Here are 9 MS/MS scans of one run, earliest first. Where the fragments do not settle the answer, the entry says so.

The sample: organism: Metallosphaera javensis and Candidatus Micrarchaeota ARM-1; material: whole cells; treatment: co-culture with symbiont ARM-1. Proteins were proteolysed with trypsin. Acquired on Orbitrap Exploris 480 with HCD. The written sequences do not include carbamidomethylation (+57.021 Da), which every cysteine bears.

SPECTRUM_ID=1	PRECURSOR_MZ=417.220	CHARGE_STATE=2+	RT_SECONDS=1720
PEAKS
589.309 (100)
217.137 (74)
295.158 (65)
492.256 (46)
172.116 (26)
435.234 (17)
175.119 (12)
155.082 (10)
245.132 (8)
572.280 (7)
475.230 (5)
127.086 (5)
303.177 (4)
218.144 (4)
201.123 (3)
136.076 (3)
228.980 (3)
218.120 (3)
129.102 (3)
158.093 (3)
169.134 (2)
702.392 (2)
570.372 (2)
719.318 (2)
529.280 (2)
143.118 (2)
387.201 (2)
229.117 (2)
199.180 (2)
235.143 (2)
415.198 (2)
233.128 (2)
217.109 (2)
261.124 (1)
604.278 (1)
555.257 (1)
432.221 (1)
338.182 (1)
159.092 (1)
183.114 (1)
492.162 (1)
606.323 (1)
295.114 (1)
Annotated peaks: y5 (589.309), a2 (217.137), y5++ (295.158), y4 (492.256), y3 (435.234), y1 (175.119), int. PG (155.082), b2 (245.132), y5-NH3 (572.280), y4-NH3 (475.230), int. PG-CO (127.086), imm Y (136.076), y1-NH3 (158.093), y6 (702.392), int. PGPY (415.198), int. PY-CO (233.128), int. PY (261.124), y2 (338.182)
Plausible peptides: {"MLPGPYR": "50%", "MIPGPYR": "50%"}

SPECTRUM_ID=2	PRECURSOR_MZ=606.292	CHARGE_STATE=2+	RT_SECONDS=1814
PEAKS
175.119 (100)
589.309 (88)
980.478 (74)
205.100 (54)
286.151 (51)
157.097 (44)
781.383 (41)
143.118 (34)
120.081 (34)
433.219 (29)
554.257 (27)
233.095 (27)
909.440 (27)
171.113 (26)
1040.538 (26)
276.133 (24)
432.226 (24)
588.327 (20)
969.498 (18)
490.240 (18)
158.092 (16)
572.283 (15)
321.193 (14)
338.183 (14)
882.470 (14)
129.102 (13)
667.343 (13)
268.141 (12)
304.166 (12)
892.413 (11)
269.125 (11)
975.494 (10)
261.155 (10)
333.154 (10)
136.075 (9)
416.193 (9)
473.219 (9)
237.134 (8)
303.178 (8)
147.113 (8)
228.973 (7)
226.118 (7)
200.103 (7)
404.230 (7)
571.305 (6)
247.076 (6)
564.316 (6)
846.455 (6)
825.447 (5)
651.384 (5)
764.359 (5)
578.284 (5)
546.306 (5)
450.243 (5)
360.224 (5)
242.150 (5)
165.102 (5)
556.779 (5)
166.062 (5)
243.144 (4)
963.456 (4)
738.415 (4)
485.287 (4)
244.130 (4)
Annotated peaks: none made
Plausible peptides: no peptide assigned
Several fragments fit a peptide of similar m/z: AVASGSSYTVIR, 2+, precursor 605.82. Ions: b2 (171.113), y1 (175.119), b3 (242.150), y5 (651.384), y6 (738.415), y7 (825.447), y8 (882.470), y9 (969.498), y10 (1040.538)

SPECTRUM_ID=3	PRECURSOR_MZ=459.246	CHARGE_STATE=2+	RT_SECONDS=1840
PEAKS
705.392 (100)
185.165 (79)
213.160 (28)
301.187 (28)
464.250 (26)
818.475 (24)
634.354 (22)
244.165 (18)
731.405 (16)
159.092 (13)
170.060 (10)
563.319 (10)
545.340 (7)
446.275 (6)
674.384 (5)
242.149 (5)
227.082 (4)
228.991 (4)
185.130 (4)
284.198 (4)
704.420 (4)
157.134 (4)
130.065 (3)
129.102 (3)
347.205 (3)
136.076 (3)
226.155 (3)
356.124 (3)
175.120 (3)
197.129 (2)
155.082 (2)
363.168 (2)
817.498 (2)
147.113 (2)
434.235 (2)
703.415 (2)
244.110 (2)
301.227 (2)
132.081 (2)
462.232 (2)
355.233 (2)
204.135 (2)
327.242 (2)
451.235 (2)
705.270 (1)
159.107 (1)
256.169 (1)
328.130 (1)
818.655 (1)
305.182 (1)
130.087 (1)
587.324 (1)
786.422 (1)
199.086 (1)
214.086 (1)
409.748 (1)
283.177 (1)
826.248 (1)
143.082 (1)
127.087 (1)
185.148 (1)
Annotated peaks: y7 (731.405), imm W (159.092), y5 (545.340), y4 (446.275), y6 (674.384), y3 (347.205), y1 (175.120), b2 (244.110)
Plausible peptides: {"WGEVVTAR": "90%"}
Theoretical neutral mass: 916.4767 Da
Bond coverage: 6 of 7
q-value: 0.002

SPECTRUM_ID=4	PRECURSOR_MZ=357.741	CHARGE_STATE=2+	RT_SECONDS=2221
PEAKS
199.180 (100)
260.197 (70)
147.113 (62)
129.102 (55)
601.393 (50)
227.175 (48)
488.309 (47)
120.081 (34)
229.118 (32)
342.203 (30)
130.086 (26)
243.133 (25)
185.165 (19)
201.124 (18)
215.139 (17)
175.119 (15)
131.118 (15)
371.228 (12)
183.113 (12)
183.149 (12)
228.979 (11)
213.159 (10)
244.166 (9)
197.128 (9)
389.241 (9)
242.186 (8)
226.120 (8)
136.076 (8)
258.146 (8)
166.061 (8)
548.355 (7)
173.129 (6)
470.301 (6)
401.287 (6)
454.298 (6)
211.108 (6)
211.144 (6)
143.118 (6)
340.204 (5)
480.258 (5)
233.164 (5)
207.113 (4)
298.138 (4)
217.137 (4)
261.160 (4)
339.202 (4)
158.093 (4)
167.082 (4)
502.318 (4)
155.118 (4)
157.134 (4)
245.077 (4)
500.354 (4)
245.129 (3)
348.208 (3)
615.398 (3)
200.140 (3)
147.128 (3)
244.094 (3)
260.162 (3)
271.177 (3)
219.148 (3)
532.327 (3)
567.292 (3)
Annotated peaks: none made
Plausible peptides: not identified

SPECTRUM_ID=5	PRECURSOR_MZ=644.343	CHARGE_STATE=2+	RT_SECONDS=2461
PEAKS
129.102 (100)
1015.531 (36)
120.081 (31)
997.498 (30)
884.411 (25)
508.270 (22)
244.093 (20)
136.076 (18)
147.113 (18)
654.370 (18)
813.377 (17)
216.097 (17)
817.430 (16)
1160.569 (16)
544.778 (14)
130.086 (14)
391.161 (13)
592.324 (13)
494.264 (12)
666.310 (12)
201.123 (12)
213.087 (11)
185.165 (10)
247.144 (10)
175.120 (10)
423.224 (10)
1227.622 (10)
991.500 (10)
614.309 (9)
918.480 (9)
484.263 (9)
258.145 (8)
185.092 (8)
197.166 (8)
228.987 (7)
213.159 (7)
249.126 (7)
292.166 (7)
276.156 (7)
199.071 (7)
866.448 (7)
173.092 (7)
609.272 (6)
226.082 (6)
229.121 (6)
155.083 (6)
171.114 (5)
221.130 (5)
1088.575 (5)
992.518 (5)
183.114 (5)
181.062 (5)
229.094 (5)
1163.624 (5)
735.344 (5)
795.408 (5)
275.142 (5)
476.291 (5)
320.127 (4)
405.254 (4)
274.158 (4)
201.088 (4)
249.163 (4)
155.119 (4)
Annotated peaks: none made
Plausible peptides: no reliable match

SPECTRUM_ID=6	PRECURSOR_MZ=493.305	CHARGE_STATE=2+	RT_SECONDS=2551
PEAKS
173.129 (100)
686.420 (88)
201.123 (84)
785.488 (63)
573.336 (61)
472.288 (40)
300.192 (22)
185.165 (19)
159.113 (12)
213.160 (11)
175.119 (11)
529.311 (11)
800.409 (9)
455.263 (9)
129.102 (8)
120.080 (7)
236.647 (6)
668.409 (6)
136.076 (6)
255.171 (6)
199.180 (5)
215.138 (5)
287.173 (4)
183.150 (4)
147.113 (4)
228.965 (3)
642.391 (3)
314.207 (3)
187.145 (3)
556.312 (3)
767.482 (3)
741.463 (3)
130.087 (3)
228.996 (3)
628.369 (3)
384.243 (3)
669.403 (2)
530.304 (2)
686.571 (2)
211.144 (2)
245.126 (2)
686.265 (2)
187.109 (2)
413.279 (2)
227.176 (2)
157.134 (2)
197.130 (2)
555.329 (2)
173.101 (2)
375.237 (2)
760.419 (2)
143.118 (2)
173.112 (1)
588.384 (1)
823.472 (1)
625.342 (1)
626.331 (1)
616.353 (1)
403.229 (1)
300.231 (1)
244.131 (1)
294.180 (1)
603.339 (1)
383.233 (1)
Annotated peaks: a2 (173.129), y6 (686.420), b2 (201.123), y7 (785.488), y5 (573.336), y4 (472.288), b3 (300.192), int. IV-CO (185.165), int. IV (213.160), y1 (175.119), y4-NH3 (455.263), y4++ (236.647), y6-H2O (668.409), int. IT (215.138), y5++ (287.173), int. PI-CO (183.150), int. VIT (314.207), int. IT-CO (187.145), y5-NH3 (556.312), y7-H2O (767.482), y7-H2O++ (384.243), int. PI (211.144), y2-NH3 (245.126), b4 (413.279), int. IT-H2O (197.130), y5-H2O (555.329), y3 (375.237)
Plausible peptides: {"SIVITPISR": "95%"}
Theoretical neutral mass: 984.5968 Da
Bond coverage: 6 of 8
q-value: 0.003

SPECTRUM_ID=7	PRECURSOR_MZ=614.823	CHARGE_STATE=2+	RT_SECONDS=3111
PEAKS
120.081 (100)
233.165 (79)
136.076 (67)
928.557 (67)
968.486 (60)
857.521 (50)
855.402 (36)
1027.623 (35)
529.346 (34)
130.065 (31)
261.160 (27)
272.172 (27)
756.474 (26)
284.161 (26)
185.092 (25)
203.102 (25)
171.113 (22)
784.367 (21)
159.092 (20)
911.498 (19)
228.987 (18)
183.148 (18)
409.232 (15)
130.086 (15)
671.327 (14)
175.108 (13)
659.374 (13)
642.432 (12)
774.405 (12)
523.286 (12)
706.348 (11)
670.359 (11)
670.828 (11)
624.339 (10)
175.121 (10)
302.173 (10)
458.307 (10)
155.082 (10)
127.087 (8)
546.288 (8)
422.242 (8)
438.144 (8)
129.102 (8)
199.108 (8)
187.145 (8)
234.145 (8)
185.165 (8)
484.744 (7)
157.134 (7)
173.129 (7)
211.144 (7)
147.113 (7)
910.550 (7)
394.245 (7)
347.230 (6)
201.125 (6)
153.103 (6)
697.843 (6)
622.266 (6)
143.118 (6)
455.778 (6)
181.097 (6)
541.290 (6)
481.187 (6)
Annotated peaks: imm F (120.081), a2 (233.165), imm Y (136.076), y8 (968.486), y7 (855.402), b2 (261.160), y6 (784.367), y1-NH3 (130.086), y5 (624.339), int. CNY (438.144), y1-H2O (129.102), y2 (234.145), y8++ (484.744), y1 (147.113), y3 (347.230), y9++ (541.290)
Plausible peptides: {"FILACNYLSK": "99%"}
Theoretical neutral mass: 1227.6322 Da
Bond coverage: 8 of 9
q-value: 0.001

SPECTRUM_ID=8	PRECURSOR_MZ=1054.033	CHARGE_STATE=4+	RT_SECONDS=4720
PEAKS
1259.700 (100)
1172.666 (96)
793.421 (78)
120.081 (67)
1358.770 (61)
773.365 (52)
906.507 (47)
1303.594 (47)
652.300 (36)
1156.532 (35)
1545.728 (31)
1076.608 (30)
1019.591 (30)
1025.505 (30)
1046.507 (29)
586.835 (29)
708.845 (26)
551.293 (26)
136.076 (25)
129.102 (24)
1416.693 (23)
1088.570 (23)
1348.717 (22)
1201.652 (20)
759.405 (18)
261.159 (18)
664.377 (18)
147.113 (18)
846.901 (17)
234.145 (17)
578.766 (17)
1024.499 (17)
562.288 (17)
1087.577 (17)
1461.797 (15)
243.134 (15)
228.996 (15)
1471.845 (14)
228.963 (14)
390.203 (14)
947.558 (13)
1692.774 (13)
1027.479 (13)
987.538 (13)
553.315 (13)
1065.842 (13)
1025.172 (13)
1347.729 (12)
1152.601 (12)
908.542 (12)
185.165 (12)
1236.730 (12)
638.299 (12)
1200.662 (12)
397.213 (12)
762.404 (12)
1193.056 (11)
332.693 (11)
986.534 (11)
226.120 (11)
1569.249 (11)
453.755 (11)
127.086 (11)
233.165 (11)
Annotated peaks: none made
Plausible peptides: none found

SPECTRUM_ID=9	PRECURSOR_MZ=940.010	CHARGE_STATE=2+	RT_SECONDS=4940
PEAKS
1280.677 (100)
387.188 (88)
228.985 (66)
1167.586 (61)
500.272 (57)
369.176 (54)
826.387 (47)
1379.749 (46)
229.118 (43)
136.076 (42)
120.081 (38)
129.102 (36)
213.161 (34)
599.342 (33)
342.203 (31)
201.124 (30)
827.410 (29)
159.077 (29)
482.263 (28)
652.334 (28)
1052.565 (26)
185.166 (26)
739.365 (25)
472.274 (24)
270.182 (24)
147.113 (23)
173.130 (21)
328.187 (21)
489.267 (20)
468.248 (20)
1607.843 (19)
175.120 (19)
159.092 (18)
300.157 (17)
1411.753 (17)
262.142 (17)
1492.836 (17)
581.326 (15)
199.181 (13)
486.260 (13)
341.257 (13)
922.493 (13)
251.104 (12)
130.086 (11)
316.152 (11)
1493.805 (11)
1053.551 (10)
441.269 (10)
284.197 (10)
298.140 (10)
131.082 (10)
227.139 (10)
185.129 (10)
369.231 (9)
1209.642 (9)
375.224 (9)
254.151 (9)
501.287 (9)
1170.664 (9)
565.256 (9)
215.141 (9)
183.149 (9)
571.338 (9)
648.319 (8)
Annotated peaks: none made
Plausible peptides: no reliable match